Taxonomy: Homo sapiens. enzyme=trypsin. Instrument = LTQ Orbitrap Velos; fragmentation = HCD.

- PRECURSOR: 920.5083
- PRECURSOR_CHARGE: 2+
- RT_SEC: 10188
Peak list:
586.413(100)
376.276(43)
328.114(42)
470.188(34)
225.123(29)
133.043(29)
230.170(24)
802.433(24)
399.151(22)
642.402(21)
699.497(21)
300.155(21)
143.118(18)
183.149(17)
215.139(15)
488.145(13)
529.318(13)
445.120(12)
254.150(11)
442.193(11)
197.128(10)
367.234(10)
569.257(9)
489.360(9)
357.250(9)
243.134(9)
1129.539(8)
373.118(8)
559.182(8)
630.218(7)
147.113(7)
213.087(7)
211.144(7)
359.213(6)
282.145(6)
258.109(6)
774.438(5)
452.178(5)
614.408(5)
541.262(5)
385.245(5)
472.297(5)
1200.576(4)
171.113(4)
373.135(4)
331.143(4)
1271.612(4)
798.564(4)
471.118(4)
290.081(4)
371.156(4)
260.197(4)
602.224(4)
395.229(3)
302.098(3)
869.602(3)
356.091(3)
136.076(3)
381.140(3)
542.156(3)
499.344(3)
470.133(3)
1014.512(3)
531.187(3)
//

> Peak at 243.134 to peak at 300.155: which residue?
They sit 57.021 apart, and that matches glycine (G) (residue mass 57.021).

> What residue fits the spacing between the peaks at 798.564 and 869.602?
The observed gap, 71.038, agrees with the residue mass of alanine (A), 71.037.

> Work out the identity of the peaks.
| m/z | ion |
|---|---|
| 133.04 | immonium C(cam) |
| 215.14 | a(2) |
| 225.12 | b(2)-H2O |
| 230.17 | cleaved tag |
| 243.13 | b(2) |
| 258.11 | int(DAA) |
| 282.15 | b(3)-H2O |
| 300.16 | b(3) |
| 302.10 | int(DDA) |
| 328.11 | int(PDD) |
| 331.14 | int(GIC(cam)) |
| 373.12 | int(C(cam)PD) |
| 373.14 | int(DDAA) |
| 376.28 | y(1) |
| 395.23 | b(4)-H2O |
| 399.15 | int(PDDA) |
| 470.19 | int(PDDAA) |
| 488.15 | int(C(cam)PDD) |
| 489.36 | y(2) |
| 569.26 | int(PDDAAV) |
| 586.41 | y(3) |
| 699.50 | y(4) |
| 798.56 | y(5) |
| 869.60 | y(6) |

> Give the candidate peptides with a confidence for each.
ELGIC(cam)PDDAAVIPIK(tmt)
Match probability: 99%